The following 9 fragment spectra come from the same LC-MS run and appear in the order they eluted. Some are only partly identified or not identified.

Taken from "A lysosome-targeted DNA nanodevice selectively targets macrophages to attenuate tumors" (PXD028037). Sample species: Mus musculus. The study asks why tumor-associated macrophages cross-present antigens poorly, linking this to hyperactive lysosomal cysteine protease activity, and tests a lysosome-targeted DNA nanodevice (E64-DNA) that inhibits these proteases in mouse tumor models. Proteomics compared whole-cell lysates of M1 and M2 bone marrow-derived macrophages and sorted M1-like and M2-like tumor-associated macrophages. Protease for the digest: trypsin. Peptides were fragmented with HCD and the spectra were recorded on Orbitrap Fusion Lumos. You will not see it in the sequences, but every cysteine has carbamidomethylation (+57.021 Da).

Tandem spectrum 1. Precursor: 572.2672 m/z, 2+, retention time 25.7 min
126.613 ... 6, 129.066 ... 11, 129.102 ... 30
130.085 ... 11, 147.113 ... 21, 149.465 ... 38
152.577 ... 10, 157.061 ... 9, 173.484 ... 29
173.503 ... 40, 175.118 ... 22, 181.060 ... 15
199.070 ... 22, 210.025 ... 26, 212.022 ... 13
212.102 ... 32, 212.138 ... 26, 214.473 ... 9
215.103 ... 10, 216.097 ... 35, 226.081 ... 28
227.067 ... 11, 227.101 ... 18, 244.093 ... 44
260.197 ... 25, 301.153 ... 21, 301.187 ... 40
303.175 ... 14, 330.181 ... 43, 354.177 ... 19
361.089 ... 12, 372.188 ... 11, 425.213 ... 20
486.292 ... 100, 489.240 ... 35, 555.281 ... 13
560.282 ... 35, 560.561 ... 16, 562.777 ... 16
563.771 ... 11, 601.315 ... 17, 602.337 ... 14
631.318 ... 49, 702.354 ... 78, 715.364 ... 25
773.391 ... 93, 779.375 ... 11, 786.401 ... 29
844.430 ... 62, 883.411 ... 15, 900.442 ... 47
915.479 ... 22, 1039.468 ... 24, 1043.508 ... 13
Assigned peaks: 129.102 [y1-H2O], 130.085 [y1-NH3], 147.113 [y1], 216.097 [a2], 226.081 [b2-H2O], 227.067 [b2-NH3], 244.093 [b2], 260.197 [y2], 486.292 [y4], 601.315 [y5], 715.364 [y6], 786.401 [y7], 883.411 [y8-NH3], 900.442 [y8]
Proposed peptide: NENANDPELK
How sure: 99%
Bonds covered: 7 of 9
Measured neutral mass: 1142.520 Da

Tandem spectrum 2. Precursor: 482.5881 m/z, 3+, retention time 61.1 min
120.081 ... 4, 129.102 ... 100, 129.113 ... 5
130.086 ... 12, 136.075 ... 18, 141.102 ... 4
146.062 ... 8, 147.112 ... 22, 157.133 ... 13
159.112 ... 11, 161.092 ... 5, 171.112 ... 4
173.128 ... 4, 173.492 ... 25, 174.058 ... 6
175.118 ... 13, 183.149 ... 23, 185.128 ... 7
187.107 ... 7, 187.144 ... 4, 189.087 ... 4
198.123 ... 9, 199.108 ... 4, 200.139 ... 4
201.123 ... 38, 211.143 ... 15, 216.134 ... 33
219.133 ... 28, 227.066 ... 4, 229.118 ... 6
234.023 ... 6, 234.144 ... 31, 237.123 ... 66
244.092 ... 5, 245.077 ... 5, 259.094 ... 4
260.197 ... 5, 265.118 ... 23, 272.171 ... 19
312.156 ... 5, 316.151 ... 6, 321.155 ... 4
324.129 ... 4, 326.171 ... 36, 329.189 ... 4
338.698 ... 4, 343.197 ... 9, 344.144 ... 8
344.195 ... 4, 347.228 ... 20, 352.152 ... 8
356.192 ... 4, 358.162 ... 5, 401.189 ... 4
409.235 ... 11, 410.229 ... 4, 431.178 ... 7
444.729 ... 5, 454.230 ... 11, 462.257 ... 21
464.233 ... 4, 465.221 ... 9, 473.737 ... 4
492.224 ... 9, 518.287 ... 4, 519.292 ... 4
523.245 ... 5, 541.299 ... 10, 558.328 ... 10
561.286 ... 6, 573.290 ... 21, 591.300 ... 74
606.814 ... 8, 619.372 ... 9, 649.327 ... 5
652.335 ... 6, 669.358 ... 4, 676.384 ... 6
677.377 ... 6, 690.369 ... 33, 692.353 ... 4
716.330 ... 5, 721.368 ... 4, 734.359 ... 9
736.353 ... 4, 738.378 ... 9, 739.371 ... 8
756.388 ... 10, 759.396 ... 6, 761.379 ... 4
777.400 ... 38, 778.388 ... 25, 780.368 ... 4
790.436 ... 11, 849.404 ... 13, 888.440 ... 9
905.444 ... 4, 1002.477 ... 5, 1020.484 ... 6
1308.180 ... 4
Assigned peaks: 129.102 [y1-H2O], 130.086 [y1-NH3], 147.112 [y1], 198.123 [b2-H2O], 199.108 [b2-NH3], 216.134 [b2], 234.144 [y2], 316.151 [SVE internal], 326.171 [b6-H2O 2+], 344.144 [VED internal], 347.228 [y3], 358.162 [EDL internal], 431.178 [SVED internal], 454.230 [PLDQ internal], 462.257 [y4], 541.299 [b5], 573.290 [y5-H2O], 591.300 [y5], 606.814 [b11 2+], 652.335 [b6-NH3], 669.358 [b6], 690.369 [y6], 738.378 [b7-H2O], 739.371 [b7-NH3], 756.388 [b7], 759.396 [y7-H2O], 777.400 [y7], 888.440 [y8-NH3], 905.444 [y8], 1002.477 [y9-H2O], 1020.484 [y9]
Proposed peptide: SKPLDQSVEDLSK
How sure: 99%
Bonds covered: 10 of 12
Measured neutral mass: 1444.742 Da

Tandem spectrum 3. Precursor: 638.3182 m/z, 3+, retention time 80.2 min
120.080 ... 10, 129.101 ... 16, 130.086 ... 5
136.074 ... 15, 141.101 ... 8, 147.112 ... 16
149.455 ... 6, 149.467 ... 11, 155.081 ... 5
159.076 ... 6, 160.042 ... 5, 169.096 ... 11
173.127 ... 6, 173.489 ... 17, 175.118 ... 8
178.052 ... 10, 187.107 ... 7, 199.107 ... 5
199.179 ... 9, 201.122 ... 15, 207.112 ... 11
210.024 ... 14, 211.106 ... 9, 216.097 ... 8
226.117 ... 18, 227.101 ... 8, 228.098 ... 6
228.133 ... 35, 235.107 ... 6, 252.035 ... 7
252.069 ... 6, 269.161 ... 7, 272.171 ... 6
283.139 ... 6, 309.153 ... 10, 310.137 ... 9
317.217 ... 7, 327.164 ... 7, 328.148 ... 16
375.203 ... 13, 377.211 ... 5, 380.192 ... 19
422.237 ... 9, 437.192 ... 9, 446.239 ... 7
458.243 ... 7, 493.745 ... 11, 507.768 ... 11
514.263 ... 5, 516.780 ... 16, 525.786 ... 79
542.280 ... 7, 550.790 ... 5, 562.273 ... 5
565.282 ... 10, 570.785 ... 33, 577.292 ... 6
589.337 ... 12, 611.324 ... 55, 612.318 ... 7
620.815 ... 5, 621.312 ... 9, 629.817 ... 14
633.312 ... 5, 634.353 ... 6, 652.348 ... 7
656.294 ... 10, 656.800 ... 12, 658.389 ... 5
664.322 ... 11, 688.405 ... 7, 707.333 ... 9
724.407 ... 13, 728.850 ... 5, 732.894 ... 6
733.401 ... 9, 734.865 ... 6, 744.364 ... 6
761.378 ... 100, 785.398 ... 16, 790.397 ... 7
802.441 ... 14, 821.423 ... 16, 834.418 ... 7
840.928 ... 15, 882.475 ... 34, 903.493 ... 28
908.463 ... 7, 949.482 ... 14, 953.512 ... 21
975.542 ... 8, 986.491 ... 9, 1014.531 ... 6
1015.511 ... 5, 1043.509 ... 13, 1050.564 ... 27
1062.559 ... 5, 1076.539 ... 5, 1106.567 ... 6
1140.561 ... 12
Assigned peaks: 120.080 [imm F], 175.118 [y1], 211.106 [b2-NH3], 228.133 [b2], 283.139 [GPQ internal], 310.137 [PET-H2O internal], 328.148 [PET internal], 375.203 [b3], 377.211 [y3], 380.192 [PGPQ internal], 446.239 [b4], 493.745 [y9 2+], 562.273 [y11-NH3 2+], 570.785 [y11 2+], 577.292 [y5], 621.312 [y12 2+], 664.322 [y6], 744.364 [y7-NH3], 761.378 [y7], 834.418 [y16-H2O 2+], 986.491 [y9], 1043.509 [y10], 1140.561 [y11]
Proposed peptide: VQFAPETPGPQPSAETTR
How sure: 99%
Bonds covered: 12 of 17
Measured neutral mass: 1911.933 Da
Probable second peptide in the scan: ILPAGTLPNQPR, 2+, precursor 638.87. Ions: 272.171 [y2], 611.324 [y5], 724.407 [y6], 882.475 [y8], 953.512 [y9], 1050.564 [y10]

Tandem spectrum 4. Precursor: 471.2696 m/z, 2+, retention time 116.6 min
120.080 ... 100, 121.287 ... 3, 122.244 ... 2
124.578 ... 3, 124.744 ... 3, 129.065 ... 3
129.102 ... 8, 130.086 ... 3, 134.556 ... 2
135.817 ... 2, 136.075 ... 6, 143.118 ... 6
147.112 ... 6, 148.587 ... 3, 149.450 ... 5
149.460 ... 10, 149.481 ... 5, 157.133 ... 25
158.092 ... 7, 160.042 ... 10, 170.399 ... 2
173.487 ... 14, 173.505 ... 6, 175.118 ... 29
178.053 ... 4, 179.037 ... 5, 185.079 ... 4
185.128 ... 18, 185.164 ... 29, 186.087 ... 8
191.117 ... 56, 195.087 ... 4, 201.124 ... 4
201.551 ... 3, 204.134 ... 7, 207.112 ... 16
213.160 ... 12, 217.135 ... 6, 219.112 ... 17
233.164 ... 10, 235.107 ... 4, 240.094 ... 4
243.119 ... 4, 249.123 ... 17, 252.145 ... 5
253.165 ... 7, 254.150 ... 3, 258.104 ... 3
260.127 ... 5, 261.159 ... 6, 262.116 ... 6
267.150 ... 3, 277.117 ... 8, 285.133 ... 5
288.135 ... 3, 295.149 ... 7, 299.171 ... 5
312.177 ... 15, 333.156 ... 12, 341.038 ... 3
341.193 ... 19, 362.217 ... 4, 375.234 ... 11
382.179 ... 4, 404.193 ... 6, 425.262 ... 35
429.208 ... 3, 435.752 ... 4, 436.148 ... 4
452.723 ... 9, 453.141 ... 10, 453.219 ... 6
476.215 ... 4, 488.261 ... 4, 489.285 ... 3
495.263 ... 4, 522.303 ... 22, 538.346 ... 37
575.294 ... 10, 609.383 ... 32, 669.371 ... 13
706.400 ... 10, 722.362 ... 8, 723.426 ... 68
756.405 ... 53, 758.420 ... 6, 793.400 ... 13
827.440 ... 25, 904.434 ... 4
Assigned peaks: 120.080 [imm F], 157.133 [a2], 158.092 [y1-NH3], 175.118 [y1], 185.128 [b2], 254.150 [b3-H2O], 375.234 [y3], 495.263 [SFFL internal], 522.303 [y4], 669.371 [y5], 756.405 [y6], 827.440 [y7]
Proposed peptide: LASFFLSR with an M+1 precursor
How sure: 90%
Other candidates: QQFLHLR (confidence 5%)
The evidence is split between these peptides.
Bonds covered: 6 of 7
Measured neutral mass: 940.525 Da (M+1 peak)
Probable second peptide in the scan: VLFEQAFSFHGK, 3+, precursor 470.58. Ions: 147.112 [y1], 204.134 [y2], 213.160 [b2], 341.193 [y3], 488.261 [y4], 575.294 [y5], 722.362 [y6], 793.400 [y7]

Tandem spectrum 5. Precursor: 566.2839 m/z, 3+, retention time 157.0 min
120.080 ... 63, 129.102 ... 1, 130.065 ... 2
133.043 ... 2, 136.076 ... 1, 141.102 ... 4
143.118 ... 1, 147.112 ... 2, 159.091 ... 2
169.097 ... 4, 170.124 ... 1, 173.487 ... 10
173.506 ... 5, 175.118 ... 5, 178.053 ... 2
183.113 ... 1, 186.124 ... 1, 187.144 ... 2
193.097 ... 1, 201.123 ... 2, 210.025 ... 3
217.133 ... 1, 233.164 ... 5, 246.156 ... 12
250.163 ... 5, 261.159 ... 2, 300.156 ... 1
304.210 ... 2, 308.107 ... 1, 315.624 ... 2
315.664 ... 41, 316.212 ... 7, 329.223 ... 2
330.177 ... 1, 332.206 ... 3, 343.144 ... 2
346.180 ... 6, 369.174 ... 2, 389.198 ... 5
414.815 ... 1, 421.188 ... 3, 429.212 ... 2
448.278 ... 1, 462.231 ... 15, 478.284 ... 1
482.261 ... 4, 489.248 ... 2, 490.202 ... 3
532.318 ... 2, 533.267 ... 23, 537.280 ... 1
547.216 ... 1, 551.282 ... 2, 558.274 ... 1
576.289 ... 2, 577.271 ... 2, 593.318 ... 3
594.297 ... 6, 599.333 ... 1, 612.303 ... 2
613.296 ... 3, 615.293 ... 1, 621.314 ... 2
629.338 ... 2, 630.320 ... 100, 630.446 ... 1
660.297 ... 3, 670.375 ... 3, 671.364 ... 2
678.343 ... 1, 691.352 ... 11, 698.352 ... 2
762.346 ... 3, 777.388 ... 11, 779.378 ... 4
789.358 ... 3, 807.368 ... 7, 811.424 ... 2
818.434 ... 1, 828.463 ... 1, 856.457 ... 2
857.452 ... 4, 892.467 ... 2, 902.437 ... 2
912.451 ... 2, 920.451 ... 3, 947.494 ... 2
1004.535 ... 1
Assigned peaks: 120.080 [imm F], 133.043 [imm C(cam)], 141.102 [PA-CO internal], 169.097 [PA internal], 175.118 [y1], 183.113 [SL-H2O internal], 201.123 [SL internal], 233.164 [a2], 246.156 [y2], 261.159 [b2], 300.156 [LEG internal], 308.107 [FC internal], 315.664 [y6 2+], 389.198 [y7 2+], 421.188 [b3], 462.231 [y4], 533.267 [y5], 612.303 [y6-H2O], 613.296 [y6-NH3], 630.320 [y6], 777.388 [y7], 779.378 [a7], 789.358 [b7-H2O], 807.368 [b7], 902.437 [b8-H2O], 920.451 [b8], 947.494 [y9]
Proposed peptide: LFCSLEGLFPASEAR
How sure: 99%
Bonds covered: 10 of 14
Measured neutral mass: 1695.830 Da
Probable second peptide in the scan: KLDLEAWFPGSGAFR, 3+, precursor 565.29. Ions: 537.280 [y5], 594.297 [y6], 670.375 [b6], 691.352 [y7], 856.457 [b7]

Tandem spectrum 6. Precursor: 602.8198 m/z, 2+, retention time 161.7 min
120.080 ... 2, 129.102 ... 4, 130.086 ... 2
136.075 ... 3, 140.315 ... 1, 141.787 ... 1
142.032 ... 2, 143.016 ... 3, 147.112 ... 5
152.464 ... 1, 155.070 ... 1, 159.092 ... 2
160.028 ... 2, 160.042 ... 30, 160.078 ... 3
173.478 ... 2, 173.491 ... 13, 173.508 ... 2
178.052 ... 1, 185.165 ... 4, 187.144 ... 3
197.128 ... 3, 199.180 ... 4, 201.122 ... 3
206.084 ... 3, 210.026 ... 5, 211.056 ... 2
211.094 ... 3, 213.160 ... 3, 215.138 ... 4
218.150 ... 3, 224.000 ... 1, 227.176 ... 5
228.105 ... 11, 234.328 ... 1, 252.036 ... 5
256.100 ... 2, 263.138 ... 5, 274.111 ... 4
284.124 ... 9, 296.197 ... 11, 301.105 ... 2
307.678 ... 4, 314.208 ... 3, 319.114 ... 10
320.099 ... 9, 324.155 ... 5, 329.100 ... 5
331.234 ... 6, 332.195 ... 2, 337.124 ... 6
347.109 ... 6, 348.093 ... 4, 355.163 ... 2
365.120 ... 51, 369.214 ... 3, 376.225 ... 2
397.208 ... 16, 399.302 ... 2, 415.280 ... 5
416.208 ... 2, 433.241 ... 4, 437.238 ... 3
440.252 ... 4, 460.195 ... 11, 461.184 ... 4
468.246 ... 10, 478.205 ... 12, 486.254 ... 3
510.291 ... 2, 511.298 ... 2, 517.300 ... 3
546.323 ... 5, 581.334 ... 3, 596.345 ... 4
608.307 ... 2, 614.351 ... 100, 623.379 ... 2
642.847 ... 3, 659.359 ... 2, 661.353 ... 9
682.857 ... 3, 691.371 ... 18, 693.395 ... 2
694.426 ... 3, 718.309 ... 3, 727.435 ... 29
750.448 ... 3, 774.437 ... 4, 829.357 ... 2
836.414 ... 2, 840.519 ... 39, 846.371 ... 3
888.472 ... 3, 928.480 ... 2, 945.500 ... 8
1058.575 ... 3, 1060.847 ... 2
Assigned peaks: 129.102 [y1-H2O], 130.086 [y1-NH3], 136.075 [imm Y], 147.112 [y1], 397.208 [y3], 440.252 [b5], 596.345 [b6], 693.395 [b7], 1058.575 [y9-H2O]
Proposed peptide: AGLPTRPDSYK
How sure: 90%
Bonds covered: 5 of 10
Measured neutral mass: 1203.625 Da
Probable second peptide in the scan: LTVLPPELGNLDLTGQK, 3+, precursor 603.34. Ions: 215.138 [b2], 314.208 [b3], 332.195 [y3], 433.241 [y4], 546.323 [y5], 661.353 [y6], 774.437 [y7], 888.472 [y8], 945.500 [y9]

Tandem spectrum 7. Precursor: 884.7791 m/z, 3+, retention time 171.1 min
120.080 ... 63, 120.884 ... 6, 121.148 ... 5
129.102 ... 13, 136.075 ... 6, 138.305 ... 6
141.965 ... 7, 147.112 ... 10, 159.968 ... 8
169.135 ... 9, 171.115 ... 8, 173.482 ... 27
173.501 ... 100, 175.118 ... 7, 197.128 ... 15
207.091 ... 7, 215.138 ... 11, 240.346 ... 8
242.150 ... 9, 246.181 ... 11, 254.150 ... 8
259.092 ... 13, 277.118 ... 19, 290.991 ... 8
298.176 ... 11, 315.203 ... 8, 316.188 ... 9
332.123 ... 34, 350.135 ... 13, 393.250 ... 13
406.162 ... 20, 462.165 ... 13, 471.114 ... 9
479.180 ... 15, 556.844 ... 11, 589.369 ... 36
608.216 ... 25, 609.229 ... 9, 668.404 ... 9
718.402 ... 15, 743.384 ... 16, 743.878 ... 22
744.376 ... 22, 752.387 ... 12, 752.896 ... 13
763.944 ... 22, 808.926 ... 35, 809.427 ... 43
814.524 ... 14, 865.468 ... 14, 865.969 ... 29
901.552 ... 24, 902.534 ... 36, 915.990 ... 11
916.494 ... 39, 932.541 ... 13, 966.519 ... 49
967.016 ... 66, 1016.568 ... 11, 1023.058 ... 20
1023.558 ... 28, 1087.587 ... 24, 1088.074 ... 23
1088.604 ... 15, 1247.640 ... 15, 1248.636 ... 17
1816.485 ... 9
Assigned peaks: 120.080 [imm F], 129.102 [y1-H2O], 147.112 [y1], 197.128 [y3 2+], 246.181 [y2], 298.176 [LTT-H2O internal], 316.188 [LTT internal], 332.123 [b3-H2O], 350.135 [b3], 393.250 [y3], 406.162 [FEE internal], 479.180 [b4], 589.369 [y5], 608.216 [b5], 743.384 [y13-H2O 2+], 743.878 [y13-NH3 2+], 744.376 [y13-NH3 2+ isotope], 752.387 [y13 2+], 808.926 [y14 2+], 809.427 [y14 2+ isotope], 814.524 [y7], 865.468 [y15 2+], 901.552 [y8], 915.990 [y16 2+], 966.519 [y17 2+], 967.016 [y17 2+ isotope], 1016.568 [y9], 1023.058 [y18 2+], 1023.558 [y18 2+ isotope], 1087.587 [y19 2+], 1247.640 [y11], 1248.636 [y11 isotope]
Proposed peptide: DSFEELTTLIQQCADSPKPVFVK
How sure: 99%
Bonds covered: 16 of 22
Measured neutral mass: 2651.315 Da

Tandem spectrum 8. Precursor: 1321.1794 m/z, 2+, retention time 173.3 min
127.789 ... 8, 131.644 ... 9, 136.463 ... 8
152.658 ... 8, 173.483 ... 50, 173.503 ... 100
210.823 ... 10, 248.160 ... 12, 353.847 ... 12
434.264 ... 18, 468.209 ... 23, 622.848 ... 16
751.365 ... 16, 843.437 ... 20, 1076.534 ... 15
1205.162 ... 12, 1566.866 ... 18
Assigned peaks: 248.160 [y2], 434.264 [y4], 468.209 [b4], 751.365 [b7-H2O], 843.437 [y15-NH3 2+], 1076.534 [b10]
Proposed peptide: [-17.0265]-QQLDSTIGIHPVCAEIFTTLSVTK
How sure: 60%
Measured neutral mass: 2640.344 Da

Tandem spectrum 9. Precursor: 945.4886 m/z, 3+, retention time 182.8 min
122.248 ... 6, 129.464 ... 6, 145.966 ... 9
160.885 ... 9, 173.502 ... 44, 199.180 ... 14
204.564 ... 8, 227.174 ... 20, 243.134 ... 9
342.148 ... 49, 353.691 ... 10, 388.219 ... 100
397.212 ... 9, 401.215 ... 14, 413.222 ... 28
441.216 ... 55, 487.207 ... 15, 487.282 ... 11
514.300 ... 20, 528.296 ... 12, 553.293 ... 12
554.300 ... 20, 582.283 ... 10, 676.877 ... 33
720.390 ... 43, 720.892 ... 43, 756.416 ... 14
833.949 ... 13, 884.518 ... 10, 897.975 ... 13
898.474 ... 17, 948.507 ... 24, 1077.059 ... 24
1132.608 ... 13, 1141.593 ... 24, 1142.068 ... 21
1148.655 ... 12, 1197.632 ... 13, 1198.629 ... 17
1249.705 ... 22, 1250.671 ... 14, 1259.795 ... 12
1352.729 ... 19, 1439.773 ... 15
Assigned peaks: 342.148 [b3], 401.215 [y3], 413.222 [a4], 441.216 [b4], 487.207 [LEDE internal], 514.300 [y4], 554.300 [b5], 676.877 [y11 2+], 720.390 [y12 2+], 720.892 [y12 2+ isotope], 756.416 [y6], 833.949 [y14 2+], 884.518 [y7], 897.975 [y15 2+], 898.474 [y15 2+ isotope], 1197.632 [y20 2+], 1352.729 [y11], 1439.773 [y12]
Proposed peptide: [-17.0265]-QMVVLEDELQNISPEELKLELPER
How sure: 90%
Bonds covered: 11 of 23
Measured neutral mass: 2833.444 Da